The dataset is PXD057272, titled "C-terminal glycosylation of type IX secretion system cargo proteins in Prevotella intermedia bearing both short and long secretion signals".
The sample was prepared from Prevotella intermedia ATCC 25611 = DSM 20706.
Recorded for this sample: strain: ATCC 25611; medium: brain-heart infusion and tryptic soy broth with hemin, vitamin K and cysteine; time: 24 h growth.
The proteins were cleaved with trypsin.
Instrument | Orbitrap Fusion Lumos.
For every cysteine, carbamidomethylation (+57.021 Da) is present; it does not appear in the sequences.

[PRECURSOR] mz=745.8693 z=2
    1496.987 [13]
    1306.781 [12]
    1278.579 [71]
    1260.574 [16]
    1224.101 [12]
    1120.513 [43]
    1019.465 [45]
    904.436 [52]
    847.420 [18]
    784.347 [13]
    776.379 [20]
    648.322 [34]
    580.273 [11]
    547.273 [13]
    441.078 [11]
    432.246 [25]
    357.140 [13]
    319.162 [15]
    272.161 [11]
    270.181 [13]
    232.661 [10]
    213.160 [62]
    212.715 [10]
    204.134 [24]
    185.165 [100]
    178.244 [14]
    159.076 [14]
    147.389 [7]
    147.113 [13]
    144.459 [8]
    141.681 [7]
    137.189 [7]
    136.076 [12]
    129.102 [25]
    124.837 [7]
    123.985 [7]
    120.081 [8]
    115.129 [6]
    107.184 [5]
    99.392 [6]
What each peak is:
147.11,y1
204.13,y2
319.16,y3
432.25,y4
547.27,y5
648.32,y6
776.38,y7
847.42,y8
904.44,y9
1019.47,y10
1120.51,y11
1278.58,y13
213.16,b2
270.18,b3
129.10,y1-H2O
1260.57,y13-H2O
185.17,a2
159.08,int(GT)
272.16,int(LGT)
Interpretation: VLGTTDGAQTDLDGK
Posterior probability: 99%
Monoisotopic mass: 1489.7260 Da
Mass error: -1.3 ppm
Explained intensity: 76%
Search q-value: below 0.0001
Measured neutral mass: 1489.724 Da